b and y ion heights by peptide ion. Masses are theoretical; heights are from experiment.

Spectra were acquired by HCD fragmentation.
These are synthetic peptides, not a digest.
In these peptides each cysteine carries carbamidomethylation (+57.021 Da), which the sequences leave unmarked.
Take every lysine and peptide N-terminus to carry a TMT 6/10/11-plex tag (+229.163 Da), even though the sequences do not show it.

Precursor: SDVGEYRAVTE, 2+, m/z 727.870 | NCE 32
148.0604 : 30 = y1, 249.1081 : 200 = y2,
317.2022 : 120 = b1, 432.2292 : 709 = b2,
518.7667 : 350 = b7²⁺, 531.2976 : 180 = b3,
554.2852 : 80 = b8²⁺, 575.3148 : 40 = y5,
588.3190 : 120 = b4, 603.8195 : 190 = b9²⁺,
654.3433 : 260 = b10²⁺, 717.3616 : 999 = b5,
738.3781 : 859 = y6, 867.4207 : 40 = y7,
880.4250 : 150 = b6, 924.4421 : 220 = y8,
1023.5106 : 739 = y9, 1138.5375 : 160 = y10

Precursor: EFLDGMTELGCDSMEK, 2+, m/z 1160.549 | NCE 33
359.2128 : 340 = b1, 376.2757 : 450 = y1,
505.3183 : 190 = y2, 506.2812 : 270 = b2,
619.3653 : 330 = b3, 636.3588 : 120 = y3,
723.3909 : 579 = y4, 734.3922 : 999 = b4,
791.4137 : 200 = b5, 838.4178 : 100 = y5,
922.4542 : 270 = b6, 1023.5018 : 170 = b7,
1055.4698 : 420 = y7, 1152.5444 : 240 = b8,
1168.5540 : 240 = y8, 1265.6285 : 170 = b9,
1297.5966 : 80 = y9, 1322.6500 : 110 = b10,
1398.6443 : 140 = y10, 1586.7062 : 400 = y12,
1597.7075 : 90 = b12

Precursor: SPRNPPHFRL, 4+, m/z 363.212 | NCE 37
285.6817 : 450 = b3²⁺, 286.6688 : 20 = y4²⁺,
288.2030 : 50 = y2, 317.2022 : 110 = b1,
335.1952 : 30 = y5²⁺, 342.7032 : 999 = b4²⁺,
383.7216 : 10 = y6²⁺, 391.2296 : 170 = b5²⁺,
435.2714 : 240 = y3, 439.7559 : 50 = b6²⁺,
440.2492 : 10 = b9³⁺, 508.2854 : 20 = b7²⁺,
567.3199 : 20 = y9²⁺, 572.3303 : 120 = y4,
669.3831 : 60 = y5, 766.4359 : 10 = y6

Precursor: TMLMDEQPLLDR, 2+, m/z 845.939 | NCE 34
175.1190 : 999 = y1, 331.2179 : 500 = b1,
462.2584 : 400 = b2, 575.3424 : 400 = b3,
613.3668 : 300 = y5, 706.3829 : 200 = b4,
741.4254 : 200 = y6, 821.4099 : 799 = b5,
870.4680 : 799 = y7, 950.4525 : 500 = b6,
985.4949 : 200 = y8, 1078.5110 : 699 = b7,
1116.5354 : 300 = y9, 1229.6195 : 300 = y10,
1288.6478 : 200 = b9, 1360.6599 : 300 = y11,
1516.7589 : 400 = b11

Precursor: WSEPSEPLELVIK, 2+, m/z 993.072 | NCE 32
376.2757 : 639 = y1, 416.2495 : 410 = b1,
489.3598 : 460 = y2, 503.2816 : 230 = b2,
520.8495 : 10 = y7²⁺, 588.4282 : 230 = y3,
632.3242 : 999 = b3, 677.4132 : 30 = y10²⁺,
701.5123 : 190 = y4, 729.3769 : 40 = b4,
816.4089 : 70 = b5, 830.5549 : 80 = y5,
943.6389 : 20 = y6, 945.4515 : 490 = b6,
1040.6917 : 370 = y7, 1042.5043 : 10 = b7,
1155.5884 : 50 = b8, 1169.7343 : 40 = y8,
1256.7664 : 30 = y9, 1284.6310 : 110 = b9,
1353.8191 : 410 = y10, 1397.7150 : 90 = b10,
1482.8617 : 40 = y11, 1496.7834 : 110 = b11,
1569.8937 : 110 = y12, 1609.8674 : 80 = b12

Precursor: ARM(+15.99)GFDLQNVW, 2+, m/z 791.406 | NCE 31
205.0972 : 100 = y1, 304.1656 : 50 = y2,
457.3084 : 10 = b2, 462.2340 : 240 = b6²⁺,
518.7760 : 20 = b7²⁺, 582.8053 : 180 = b8²⁺,
639.8267 : 999 = b9²⁺, 659.3511 : 20 = y5,
689.3610 : 390 = b10²⁺, 923.4606 : 90 = b6,
1036.5447 : 40 = b7, 1164.6033 : 80 = b8,
1278.6462 : 80 = b9, 1377.7146 : 40 = b10